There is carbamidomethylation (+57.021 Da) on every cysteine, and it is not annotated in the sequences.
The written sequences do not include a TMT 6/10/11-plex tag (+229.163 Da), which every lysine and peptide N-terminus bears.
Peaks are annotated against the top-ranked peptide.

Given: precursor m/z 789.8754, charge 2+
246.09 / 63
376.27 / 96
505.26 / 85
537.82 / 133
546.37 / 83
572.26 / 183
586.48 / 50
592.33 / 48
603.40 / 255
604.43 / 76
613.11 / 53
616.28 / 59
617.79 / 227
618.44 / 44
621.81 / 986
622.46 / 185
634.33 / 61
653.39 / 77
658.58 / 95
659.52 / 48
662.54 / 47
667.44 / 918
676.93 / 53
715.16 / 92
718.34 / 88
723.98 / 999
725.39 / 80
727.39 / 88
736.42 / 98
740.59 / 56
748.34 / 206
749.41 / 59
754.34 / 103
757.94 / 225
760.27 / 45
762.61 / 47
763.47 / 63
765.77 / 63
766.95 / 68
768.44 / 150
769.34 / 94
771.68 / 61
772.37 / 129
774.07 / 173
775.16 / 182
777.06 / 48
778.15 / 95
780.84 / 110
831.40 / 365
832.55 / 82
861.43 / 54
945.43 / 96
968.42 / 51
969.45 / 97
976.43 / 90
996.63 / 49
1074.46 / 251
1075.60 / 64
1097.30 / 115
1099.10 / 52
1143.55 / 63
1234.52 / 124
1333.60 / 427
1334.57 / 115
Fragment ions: 246.09 (y2), 505.26 (y4), 634.33 (y5), 748.34 (y6), 861.43 (y7), 976.43 (y8), 603.40 (b3), 718.34 (b4), 831.40 (b5), 945.43 (b6), 1074.46 (b7), 1234.52 (b8), 1333.60 (b9), 616.28 (y5-H2O), 780.84 (precursor-H2O^2), 604.43 (b3+i), 749.41 (y6+i), 832.55 (b5+i), 1334.57 (b9+i)
Peptide candidates:
1. NCVDINECVLN (confidence 0.99)
PTMs: only the fixed ones | Elemental formula: C61[13C]4H108N17[15N]O23S2 | Monoisotopic mass: 1577.7381 Da | Error: -1.2 ppm | Explained intensity: 28% | Bonds covered: 7 of 10 | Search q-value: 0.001 | Source protein: Fibrillin-1 (Fbn1, Q61554) | Position in protein: 764-774

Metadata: The biological material was derived from Mus musculus. Digestion was done with trypsin. Instrument and fragmentation method: Orbitrap Fusion Lumos, CID. The fragment scans are low resolution (about ±0.5 m/z).